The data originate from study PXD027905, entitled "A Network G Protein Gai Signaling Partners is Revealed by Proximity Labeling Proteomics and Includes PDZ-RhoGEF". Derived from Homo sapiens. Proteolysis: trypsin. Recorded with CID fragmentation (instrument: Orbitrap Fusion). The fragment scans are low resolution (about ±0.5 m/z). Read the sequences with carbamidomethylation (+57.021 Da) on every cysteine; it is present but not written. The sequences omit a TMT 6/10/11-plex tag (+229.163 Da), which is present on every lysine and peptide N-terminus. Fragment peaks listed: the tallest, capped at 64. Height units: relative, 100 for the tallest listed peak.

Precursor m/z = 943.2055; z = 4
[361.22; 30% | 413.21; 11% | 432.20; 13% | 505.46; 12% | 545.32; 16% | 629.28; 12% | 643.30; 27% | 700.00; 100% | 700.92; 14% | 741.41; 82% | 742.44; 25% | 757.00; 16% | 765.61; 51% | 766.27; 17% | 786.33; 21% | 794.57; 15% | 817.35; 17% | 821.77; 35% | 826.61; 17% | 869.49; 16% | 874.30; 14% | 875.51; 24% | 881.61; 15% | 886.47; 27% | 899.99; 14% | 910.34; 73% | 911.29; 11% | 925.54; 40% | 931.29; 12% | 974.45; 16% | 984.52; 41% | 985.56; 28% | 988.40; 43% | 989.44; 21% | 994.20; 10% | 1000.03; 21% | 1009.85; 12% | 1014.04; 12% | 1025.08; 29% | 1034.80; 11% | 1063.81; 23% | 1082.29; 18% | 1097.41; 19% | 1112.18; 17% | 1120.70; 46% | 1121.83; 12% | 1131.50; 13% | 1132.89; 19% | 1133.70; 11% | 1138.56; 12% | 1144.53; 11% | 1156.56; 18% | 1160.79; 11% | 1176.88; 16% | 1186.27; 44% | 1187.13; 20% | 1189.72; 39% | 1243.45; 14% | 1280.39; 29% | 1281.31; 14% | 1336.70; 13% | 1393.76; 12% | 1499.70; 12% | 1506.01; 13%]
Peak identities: 432.20 (y3 +EQR) | 545.32 (y4 +L) | 741.41 (y6 +PV) | 869.49 (y7 +Q) | 984.52 (y8 +D) | 1120.70 (y18 2+) | 1186.27 (y19 2+ +M) | 361.22 (b1 +M) | 643.30 (b4 +PGQ) | 988.40 (b7 +TED) | 1156.56 (b9 +PA) | 700.00 (b11 2+ +EL) | 765.61 (b12 2+ +M) | 1025.08 (b16 2+) | 1336.70 (b21 2+) | 1138.56 (b9-H2O) | 1189.72 (b19-H2O 2+) | 742.44 (y6 M+1) | 985.56 (y8 M+1) | 989.44 (b7 M+1)
Peptide: MPGQTEDPAELMLENYDTMYLLDQPVLEQR via the M+1 peak - fairly high, 90%
Mods: only the fixed ones | Elemental formula: C161[13C]4H259N38[15N]O55S3 | Monoisotopic mass: 3767.7935 Da | Backbone bonds with an ion: 13 of 29 | Residues whose order the peaks leave open: P2-Q4, T5-D7, P8-A9, E10-L11, L13-Y16, D17-L21, P25-V26, E28-R30